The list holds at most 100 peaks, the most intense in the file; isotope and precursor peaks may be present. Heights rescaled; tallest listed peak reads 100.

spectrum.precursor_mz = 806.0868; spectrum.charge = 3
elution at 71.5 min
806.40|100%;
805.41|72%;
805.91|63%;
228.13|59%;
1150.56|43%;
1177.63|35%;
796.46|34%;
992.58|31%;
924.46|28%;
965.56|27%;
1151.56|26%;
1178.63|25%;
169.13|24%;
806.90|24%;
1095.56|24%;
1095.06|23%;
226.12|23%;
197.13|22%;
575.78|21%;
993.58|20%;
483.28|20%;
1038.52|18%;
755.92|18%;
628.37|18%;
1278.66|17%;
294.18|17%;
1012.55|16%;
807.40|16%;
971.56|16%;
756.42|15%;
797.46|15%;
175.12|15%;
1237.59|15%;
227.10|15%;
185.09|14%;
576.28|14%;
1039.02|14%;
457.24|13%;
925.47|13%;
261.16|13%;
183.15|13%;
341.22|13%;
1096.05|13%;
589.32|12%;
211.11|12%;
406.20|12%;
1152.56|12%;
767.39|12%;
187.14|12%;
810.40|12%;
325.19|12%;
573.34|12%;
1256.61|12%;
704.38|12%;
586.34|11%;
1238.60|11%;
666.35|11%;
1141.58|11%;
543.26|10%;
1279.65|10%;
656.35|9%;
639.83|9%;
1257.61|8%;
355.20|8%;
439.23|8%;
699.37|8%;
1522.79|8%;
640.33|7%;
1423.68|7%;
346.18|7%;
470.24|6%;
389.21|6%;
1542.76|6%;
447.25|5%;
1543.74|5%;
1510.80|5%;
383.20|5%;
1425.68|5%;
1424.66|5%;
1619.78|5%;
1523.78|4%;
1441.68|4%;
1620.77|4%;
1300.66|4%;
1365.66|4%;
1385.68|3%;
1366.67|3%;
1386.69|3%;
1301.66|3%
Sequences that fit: {"VQLYELKTYHEVVDEIYFK": "99%"}
Calculated mass: 2415.2362 Da
Mass error: +1.0 ppm
Matched intensity: 24%
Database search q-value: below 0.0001
Observed mass: 2415.239 Da
Order taken from the database: V1-Q2, Y4-K7, V12-D14, E15-I16, F18-K19
Assignments: b2-17 (211.11) | b2 (228.13) | y2 (294.18) | b3 (341.22) | LYE internal (406.20) | y3 (457.24) | y10^2 (639.83) | y10^2+i (640.33) | y5 (699.37) | y8 (1012.55) | y16^2 (1038.52) | y16^2+i (1039.02) | y17^2 (1095.06) | y17^2+i (1095.56) | y9 (1141.58) | y18-17^2 (1150.56) | y10 (1278.66) | y10+i (1279.65) | y11-18 (1423.68) | y11-17 (1424.66) | y11 (1441.68) | y12 (1542.76)
Probable co-eluting peptide: KVTALDPAPVWSPEGYMALQNK, charge 3, m/z 805.75; its peaks: y2 (261.16) | y3 (389.21) | y5 (573.34) | b6 (628.37) | y6 (704.38) | b8 (796.46) | y8 (924.46) | b10 (992.58) | y11 (1237.59)

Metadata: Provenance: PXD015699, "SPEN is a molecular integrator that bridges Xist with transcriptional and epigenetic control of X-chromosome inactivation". The sample was obtained from Mus musculus. Sample details: material: nuclear extract; extract: GFP-trap immunoprecipitate. The protease used was trypsin. Setup: Q Exactive HF-X, HCD.